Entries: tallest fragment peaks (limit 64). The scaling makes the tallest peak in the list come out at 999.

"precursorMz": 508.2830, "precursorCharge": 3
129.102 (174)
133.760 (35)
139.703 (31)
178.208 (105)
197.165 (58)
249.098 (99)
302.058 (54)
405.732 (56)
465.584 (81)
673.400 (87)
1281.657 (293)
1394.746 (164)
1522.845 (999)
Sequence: KLEEAAAHDAALRK 0.90
Modifications: none; Molecular formula: C65H111N21O21; Theoretical neutral mass: 1521.8263 Da; Explained intensity: 38%; Bond coverage: 4 of 13; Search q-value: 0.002; Protein: Uncharacterized protein LOC113494159 isoform X1 (LOC113494159, A0A7E5VIY4); Location: 761-774; Protein's organism: Trichoplusia ni; Neutral mass: 1521.827 Da; Order not shown by the fragments: E3-A7, D9-K14
Fragment matches:
129.102 (174) [y(1)-H2O+]
133.760 (35) [unknown]
139.703 (31) [unknown]
178.208 (105) [unknown]
197.165 (58) [unknown]
249.098 (99) [unknown]
302.058 (54) [unknown]
405.732 (56) [y(7)++]
465.584 (81) [y(13)+++]
673.400 (87) [y(6)+]
1281.657 (293) [y(12)+]
1394.746 (164) [y(13)+]
1522.845 (999) [unknown]

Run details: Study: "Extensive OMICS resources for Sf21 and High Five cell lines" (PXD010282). Organisms in this study: Spodoptera frugiperda and Trichoplusia ni. Conditions of this sample: strain: High Five; material: cells; extract: tryptic peptides, high pH reversed-phase prefractionated; method: MaxQuant Andromeda peak list, HCD FTMS. The digest was prepared with trypsin. Note that fragments of known charge are reported as if singly charged.